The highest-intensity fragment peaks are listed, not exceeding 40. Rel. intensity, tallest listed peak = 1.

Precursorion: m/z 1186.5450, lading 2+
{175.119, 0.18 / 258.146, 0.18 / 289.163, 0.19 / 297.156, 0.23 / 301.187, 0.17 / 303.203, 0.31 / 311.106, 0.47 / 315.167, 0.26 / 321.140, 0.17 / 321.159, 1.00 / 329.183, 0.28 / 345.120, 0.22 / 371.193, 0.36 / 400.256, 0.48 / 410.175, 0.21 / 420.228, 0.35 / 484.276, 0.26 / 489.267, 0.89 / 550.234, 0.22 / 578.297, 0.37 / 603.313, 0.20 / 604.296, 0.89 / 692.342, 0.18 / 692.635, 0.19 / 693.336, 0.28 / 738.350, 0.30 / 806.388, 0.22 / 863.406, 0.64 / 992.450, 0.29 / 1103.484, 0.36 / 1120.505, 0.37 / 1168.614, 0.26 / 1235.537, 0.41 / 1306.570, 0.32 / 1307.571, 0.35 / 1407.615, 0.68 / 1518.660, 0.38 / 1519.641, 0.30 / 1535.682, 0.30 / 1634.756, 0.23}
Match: VASGIYM[Oxidation]VQTADQEGNNGTVC[Propionamide]K
Assignment confidence: fair
Interpreted peaks: 321.159 -> y2+ | 420.228 -> y3+ | 578.297 -> y5+ | 692.342 -> y6+ | 806.388 -> y7+ | 863.406 -> y8+ | 992.450 -> y9+ | 1120.505 -> y10+ | 1235.537 -> y11+ | 1306.570 -> y12+ | 1407.615 -> y13+ | 1535.682 -> y14+ | 1634.756 -> y15+ | 258.146 -> b3+ | 315.167 -> b4+ | 738.350 -> b7+ | 1103.484 -> y10-NH3+ | 1518.660 -> y14-NH3+ | 297.156 -> b4-H2O+ | 311.106 -> internal YM[Oxidation] | 329.183 -> internal VQT | 410.175 -> internal YM[Oxidation]V | 1307.571 -> y12+ isotope

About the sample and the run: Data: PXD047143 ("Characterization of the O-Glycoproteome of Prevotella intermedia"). Material from Prevotella intermedia ATCC 25611 = DSM 20706 was analysed. Recorded for this sample: strain: ATCC 25611. Proteolysis was carried out with trypsin. Measured on Orbitrap Fusion Lumos.